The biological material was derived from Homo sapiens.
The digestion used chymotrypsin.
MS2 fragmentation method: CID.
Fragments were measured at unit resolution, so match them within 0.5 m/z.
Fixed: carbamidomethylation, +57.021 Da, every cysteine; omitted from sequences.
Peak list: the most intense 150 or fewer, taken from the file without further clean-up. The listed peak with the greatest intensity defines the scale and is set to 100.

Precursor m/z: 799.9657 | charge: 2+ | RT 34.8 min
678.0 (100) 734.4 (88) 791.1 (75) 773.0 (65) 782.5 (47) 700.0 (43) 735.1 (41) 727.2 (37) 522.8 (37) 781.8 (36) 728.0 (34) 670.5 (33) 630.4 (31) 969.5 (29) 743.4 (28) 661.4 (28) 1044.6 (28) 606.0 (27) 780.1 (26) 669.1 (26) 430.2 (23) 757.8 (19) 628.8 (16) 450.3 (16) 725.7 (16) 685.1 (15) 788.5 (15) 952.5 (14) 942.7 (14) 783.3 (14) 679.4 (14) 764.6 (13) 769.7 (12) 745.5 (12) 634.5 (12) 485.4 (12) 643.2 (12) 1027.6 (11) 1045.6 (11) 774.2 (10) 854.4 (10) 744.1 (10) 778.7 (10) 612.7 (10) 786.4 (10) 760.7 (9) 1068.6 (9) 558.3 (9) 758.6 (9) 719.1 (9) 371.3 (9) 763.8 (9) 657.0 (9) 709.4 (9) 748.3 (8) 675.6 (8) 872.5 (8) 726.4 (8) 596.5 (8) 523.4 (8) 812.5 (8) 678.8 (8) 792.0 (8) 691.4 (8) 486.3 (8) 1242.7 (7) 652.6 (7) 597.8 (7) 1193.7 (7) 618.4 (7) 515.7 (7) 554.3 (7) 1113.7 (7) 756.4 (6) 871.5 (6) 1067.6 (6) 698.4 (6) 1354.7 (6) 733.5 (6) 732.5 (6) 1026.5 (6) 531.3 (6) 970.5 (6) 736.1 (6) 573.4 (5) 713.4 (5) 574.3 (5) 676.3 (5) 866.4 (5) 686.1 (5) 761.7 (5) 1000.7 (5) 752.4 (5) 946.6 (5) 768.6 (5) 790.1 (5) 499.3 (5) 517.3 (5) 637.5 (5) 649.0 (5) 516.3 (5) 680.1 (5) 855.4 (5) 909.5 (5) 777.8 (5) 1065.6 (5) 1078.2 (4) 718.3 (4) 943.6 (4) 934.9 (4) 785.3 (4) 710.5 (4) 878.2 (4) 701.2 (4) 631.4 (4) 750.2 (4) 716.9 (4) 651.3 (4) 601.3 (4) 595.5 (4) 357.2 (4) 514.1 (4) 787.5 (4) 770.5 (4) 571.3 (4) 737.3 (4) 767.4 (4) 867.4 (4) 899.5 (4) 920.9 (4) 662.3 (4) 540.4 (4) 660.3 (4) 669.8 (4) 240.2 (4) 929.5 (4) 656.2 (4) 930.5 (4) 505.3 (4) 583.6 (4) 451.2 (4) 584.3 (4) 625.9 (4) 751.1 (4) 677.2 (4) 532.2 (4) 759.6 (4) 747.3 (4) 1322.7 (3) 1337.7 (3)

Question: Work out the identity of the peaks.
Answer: y4 517.3, y5 +I 630.4, y6 +D 745.5, y8 +VR 1000.7, y9 +I 1113.7, y10 +E 1242.7, y11²⁺ +R 700.0, y12²⁺ +E 764.6, b3 +AER 357.2, b6 +EIV 698.4, b7 +R 854.4, b8 +D 969.5, b10²⁺ +IK 606.0, b11²⁺ +E 670.5, b12²⁺ +K 734.4, y3-H2O 371.3, y4-H2O 499.3, b8-NH3 952.5, b9-NH3 1065.6, b10-NH3 1193.7, b11-NH3 1322.7, a5 571.3, precursor-H2O²⁺ 791.1, y5 M+1 631.4, b7 M+1 855.4, b8 M+1 970.5

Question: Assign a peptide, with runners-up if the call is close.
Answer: AEREIVRDIKEKL (very high, 99%)

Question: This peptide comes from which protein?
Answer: Actin, cytoplasmic 2 (ACTG1, P63261), residues 204 to 216 (shared; other genes: 9).

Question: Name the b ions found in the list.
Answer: b3, b6, b7, b8, b10, b11 and b12.

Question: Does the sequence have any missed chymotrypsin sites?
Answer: No missed sites.